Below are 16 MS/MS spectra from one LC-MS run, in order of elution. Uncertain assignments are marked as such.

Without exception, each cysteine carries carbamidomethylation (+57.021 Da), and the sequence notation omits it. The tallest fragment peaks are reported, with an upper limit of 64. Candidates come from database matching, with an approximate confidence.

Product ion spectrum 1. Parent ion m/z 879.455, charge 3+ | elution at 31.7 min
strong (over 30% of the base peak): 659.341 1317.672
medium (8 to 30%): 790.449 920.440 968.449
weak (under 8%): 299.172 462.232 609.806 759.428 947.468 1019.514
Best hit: unassigned
Neutral mass: 2635.343 Da

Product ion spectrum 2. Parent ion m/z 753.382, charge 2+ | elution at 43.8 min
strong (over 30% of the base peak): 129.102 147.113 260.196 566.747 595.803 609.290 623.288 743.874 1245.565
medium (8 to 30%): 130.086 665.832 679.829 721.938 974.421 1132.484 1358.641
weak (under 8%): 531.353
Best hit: AKDGDDRTDSAILK as its M+1 isotope [probable, 85%]; else something unlisted [unlikely, 15%]
Neutral mass: 1504.749 Da (M+1 peak)
Order taken from the database: A1-D3, G4-D9, S10-A11
Assignments: 147.113 -> y1, 260.196 -> y2, 531.353 -> y5, 595.803 -> y11²⁺, 974.421 -> b9, 1132.484 -> b11, 566.747 -> b11²⁺, 1245.565 -> b12, 623.288 -> b12²⁺, 1358.641 -> b13, 679.829 -> b13²⁺, 129.102 -> y1-H2O, 130.086 -> y1-NH3, 743.874 -> precursor-H2O²⁺

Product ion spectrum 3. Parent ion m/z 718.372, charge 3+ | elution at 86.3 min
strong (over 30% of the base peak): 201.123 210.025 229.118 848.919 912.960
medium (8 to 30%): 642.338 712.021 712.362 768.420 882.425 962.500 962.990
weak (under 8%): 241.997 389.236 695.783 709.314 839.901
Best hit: DLVKEEERPKTWHDLEK as its M+1 isotope [probable, 90%]
Neutral mass: 2152.094 Da (M+1 peak)
Order taken from the database: D1-L2, E5-D14, L15-K17
Assignments: 389.236 -> y3, 848.919 -> y13²⁺, 912.960 -> y14²⁺, 962.500 -> y15²⁺, 229.118 -> b2, 882.425 -> b14²⁺, 839.901 -> y13-H2O²⁺, 201.123 -> a2, 712.362 -> precursor-NH3³⁺

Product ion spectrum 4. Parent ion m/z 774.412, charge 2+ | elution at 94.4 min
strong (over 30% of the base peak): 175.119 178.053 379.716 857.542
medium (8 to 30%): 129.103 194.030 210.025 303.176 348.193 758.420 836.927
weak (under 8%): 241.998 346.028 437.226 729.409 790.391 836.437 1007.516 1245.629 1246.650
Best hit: IAYVVEN[Deamidated]ARVEQR [probable, 85%]; else something unlisted [unlikely, 15%]
Neutral mass: 1546.809 Da
Order taken from the database: I1-Y3, V4-E6, A8-E11
Assignments: 175.119 -> y1, 303.176 -> y2, 758.420 -> y6, 379.716 -> y6²⁺, 437.226 -> y7²⁺, 348.193 -> b3, 790.391 -> b7, 1245.629 -> b11

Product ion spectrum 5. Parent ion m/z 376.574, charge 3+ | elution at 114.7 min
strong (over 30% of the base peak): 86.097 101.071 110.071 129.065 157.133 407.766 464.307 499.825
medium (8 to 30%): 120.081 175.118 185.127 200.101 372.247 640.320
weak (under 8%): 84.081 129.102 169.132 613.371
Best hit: GAALALSVIRR as its M+1 isotope [confident, 99%]
Neutral mass: 1126.700 Da (M+1 peak)
Order taken from the database: G1-A2, L6-R10
Assignments: 175.118 -> y1, 372.247 -> y6²⁺, 407.766 -> y7²⁺, 464.307 -> y8²⁺, 499.825 -> y9²⁺, 129.065 -> b2, 200.101 -> b3, 613.371 -> y5-NH3, 101.071 -> a2, 157.133 -> int. AL-CO, 185.127 -> int. AL, 86.097 -> imm. L/I

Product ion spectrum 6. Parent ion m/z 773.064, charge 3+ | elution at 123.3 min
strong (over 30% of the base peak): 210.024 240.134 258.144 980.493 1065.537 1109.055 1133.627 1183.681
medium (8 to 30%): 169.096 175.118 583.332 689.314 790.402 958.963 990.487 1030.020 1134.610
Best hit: VSAVGVARNEETLEAHTYLEK as its M+1 isotope [probable, 90%]
Neutral mass: 2316.170 Da (M+1 peak)
Order taken from the database: G5-L13, E14-A15, H16-K21
Assignments: 790.402 -> y6, 990.487 -> y8, 980.493 -> y17²⁺, 1030.020 -> y18²⁺, 1065.537 -> y19²⁺, 1109.055 -> y20²⁺, 258.144 -> b3, 169.096 -> b2-H2O, 240.134 -> b3-H2O

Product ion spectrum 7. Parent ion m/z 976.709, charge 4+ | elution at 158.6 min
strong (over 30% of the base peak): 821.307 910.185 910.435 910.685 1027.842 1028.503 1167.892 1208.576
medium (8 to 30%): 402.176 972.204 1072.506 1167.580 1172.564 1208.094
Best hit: TYHGCAMPVQTQLASIAAWQDEAHVRENRDQYR as its M+2 isotope [possible, 45%]; else TYHGCAMPVQ[Deamidated]TQLASIAAWQDEAHVRENRDQYR as its M+1 isotope [unlikely, 5%]; else TYHGCAMPVQTQ[Deamidated]LASIAAWQDEAHVRENRDQYR as its M+1 isotope [unlikely, 5%]; else something unlisted [possible, 45%]
A deamidated peptide is hard to tell from a heavier isotope of the unmodified one.
Neutral mass: 3902.807 Da (M+2 peak)
Assignments for the leading candidate: 1072.506 -> y17²⁺, 1172.564 -> y19²⁺, 1208.094 -> y20²⁺, 1027.842 -> y26³⁺, 1167.580 -> y30³⁺, 910.185 -> y31⁴⁺, 402.176 -> b3, 821.307 -> b7, 910.435 -> y31⁴⁺ M+1, 910.685 -> y31⁴⁺ M+2

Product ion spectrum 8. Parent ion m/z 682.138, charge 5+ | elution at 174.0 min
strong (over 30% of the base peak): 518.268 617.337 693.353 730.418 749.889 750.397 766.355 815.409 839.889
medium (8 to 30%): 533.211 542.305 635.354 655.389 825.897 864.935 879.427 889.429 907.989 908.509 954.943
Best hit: CTRDPGLRFENGQFVMIGLQQDN[Deamidated]GRPLMR [possible, 50%]; else something unlisted [possible, 50%]
Neutral mass: 3405.654 Da
Assignments: 693.353 -> y12²⁺, 749.889 -> y13²⁺, 815.409 -> y14²⁺, 864.935 -> y15²⁺, 533.211 -> b4, 766.355 -> b13²⁺, 839.889 -> b14²⁺, 889.429 -> b15²⁺, 954.943 -> b16²⁺, 750.397 -> y13²⁺ M+1

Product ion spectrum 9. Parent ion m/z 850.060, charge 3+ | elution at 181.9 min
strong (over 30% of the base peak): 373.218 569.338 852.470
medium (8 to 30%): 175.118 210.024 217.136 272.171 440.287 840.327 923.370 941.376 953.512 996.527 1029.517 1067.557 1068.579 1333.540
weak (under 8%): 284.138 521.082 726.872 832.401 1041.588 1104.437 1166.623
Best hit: HEGDQSWTYTQFNTPWPVTPR as its M+1 isotope [confident, 99%]
Neutral mass: 2547.158 Da (M+1 peak)
Order taken from the database: H1-W7, T10-Q11, P15-W16, P17-V18
Assignments: 175.118 -> y1, 272.171 -> y2, 373.218 -> y3, 569.338 -> y5, 852.470 -> y7, 953.512 -> y8, 1067.557 -> y9, 840.327 -> b7, 941.376 -> b8, 1104.437 -> b9, 1333.540 -> b11, 923.370 -> b8-H2O, 284.138 -> int. PW

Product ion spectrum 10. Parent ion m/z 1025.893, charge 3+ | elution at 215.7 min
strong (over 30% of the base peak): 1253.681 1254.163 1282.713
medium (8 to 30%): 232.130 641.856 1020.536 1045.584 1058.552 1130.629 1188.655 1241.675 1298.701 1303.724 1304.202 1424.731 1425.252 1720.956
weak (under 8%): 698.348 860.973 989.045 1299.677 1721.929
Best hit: VKNQVMDGLLAANPIEVPKALLENEVNR as its M+1 isotope [possible, 40%]; else VKN[Deamidated]QVMDGLLAANPIEVPKALLENEVNR [unlikely, 10%]; else something unlisted [possible, 50%]
A deamidated peptide is hard to tell from a heavier isotope of the unmodified one.
Neutral mass: 3074.657 Da (M+1 peak)
Assignments for the leading candidate: 1282.713 -> y11, 641.856 -> y11²⁺, 1720.956 -> y15, 860.973 -> y15²⁺, 989.045 -> y18²⁺, 1045.584 -> y19²⁺, 1130.629 -> y21²⁺, 1253.681 -> y23²⁺

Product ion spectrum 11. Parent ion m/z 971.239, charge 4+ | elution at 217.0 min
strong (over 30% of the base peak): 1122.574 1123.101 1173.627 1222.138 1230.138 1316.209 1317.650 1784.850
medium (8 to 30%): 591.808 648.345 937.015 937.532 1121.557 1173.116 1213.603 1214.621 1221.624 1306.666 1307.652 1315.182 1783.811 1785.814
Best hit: STGAGSISMLSQMGINTDQQTGLLVLDDTKWDKAVAK as its M+2 isotope [possible, 45%]; else STGAGSISMLSQ[Deamidated]MGINTDQQTGLLVLDDTKWDKAVAK as its M+1 isotope [unlikely, 10%]; else something unlisted [possible, 45%]
A deamidated peptide is hard to tell from a heavier isotope of the unmodified one.
Neutral mass: 3880.927 Da (M+2 peak)
Assignments for the leading candidate: 937.015 -> y17²⁺, 1173.116 -> y21²⁺, 1230.138 -> y22²⁺, 1315.182 -> y24²⁺, 1221.624 -> b35³⁺, 1306.666 -> y24-NH3²⁺, 1173.627 -> y21²⁺ M+1

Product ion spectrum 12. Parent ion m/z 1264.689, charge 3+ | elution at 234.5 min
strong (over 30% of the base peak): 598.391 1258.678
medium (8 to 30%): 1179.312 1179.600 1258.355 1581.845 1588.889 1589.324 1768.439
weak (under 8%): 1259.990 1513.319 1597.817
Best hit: QKPIYHSTYTGRPPDEPAILGVALN[Deamidated]EVFVPILQK [unlikely, 35%]; else QKPIYHSTYTGRPPDEPAILGVALNEVFVPILQK as its M+1 isotope [unlikely, 10%]; else something unlisted [possible, 55%]
A deamidated peptide is hard to tell from a heavier isotope of the unmodified one.
Neutral mass: 3791.045 Da
Assignments for the leading candidate: 598.391 -> y5, 1513.319 -> y28²⁺, 1581.845 -> y29²⁺, 1768.439 -> y32²⁺, 1597.817 -> b29²⁺, 1589.324 -> b29-NH3²⁺, 1258.678 -> precursor-H2O³⁺

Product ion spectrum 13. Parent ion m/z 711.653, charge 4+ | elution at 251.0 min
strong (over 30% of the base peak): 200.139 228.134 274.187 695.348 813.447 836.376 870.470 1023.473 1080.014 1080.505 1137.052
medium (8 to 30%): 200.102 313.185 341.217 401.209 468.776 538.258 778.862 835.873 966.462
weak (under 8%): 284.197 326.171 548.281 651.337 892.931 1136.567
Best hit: AQLVIEGAAPVELPILTGTVGPDVIDVR as its M+1 isotope [possible, 60%]; else something unlisted [possible, 40%]
Neutral mass: 2842.583 Da (M+1 peak)
Assignments: 274.187 -> y2, 813.447 -> y7, 870.470 -> y8, 200.102 -> b2, 313.185 -> b3, 326.171 -> int. PVE, 341.217 -> int. QLV

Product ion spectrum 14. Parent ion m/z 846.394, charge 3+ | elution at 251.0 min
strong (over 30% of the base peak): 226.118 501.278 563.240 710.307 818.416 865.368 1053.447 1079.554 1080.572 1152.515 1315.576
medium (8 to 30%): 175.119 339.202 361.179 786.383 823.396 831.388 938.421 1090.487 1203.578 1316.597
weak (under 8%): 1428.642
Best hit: EM[Oxidation]AELQYPQIYVDDLFSDADR as its M+3 isotope [likely, 70%]; else EM[Oxidation]AELKYPQIYVDDLFSDADR as its M+3 isotope [unlikely, 20%]
More than one peptide fits the precursor and some of the fragments.
Neutral mass: 2536.160 Da (M+3 peak)
Assignments for the leading candidate: 175.119 -> y1, 361.179 -> y3, 563.240 -> y5, 710.307 -> y6, 823.396 -> y7, 938.421 -> y8, 1053.447 -> y9, 1152.515 -> y10, 1315.576 -> y11, 1428.642 -> y12, 226.118 -> int. PQ, 339.202 -> int. PQI

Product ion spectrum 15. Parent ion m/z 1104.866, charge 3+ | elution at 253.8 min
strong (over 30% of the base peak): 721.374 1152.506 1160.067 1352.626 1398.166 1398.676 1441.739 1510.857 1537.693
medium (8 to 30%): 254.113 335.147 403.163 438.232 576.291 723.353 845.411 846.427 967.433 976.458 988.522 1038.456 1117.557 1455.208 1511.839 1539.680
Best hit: SPSMIFDDVVHLSDYYPNLEAAWELKDR as its M+2 isotope [possible, 60%]; else something unlisted [possible, 40%]
Neutral mass: 3311.576 Da (M+2 peak)
Assignments: 988.522 -> y8, 1117.557 -> y9, 1441.739 -> y12, 721.374 -> y12²⁺, 1160.067 -> y19²⁺, 1398.166 -> y23²⁺, 403.163 -> b4, 976.458 -> y16-H2O²⁺, 254.113 -> b3-H2O, 1398.676 -> y23²⁺ M+1

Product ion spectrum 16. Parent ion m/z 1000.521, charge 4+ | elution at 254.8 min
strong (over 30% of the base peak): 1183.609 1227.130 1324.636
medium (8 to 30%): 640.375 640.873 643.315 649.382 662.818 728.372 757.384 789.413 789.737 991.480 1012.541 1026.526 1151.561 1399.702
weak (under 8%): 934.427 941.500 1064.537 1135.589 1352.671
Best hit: LSPLVSFTEQVSGSLSPAFSDEGAPRLDVPLIQQGEAR as its M+1 isotope [possible, 55%]; else something unlisted [possible, 45%]
Neutral mass: 3998.055 Da (M+1 peak)
Assignments: 1183.609 -> y22²⁺, 789.413 -> y22³⁺, 1227.130 -> y23²⁺

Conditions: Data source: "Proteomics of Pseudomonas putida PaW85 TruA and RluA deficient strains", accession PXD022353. The origin of the sample is Pseudomonas putida KT2440. Sample conditions: strain: PaW85 (KT2440 isogenic); material: whole cells; genotype: wild type; medium: M9 glucose + casamino acids; time: mid-log phase. The digestion used trypsin. Instrument | LTQ Orbitrap XL.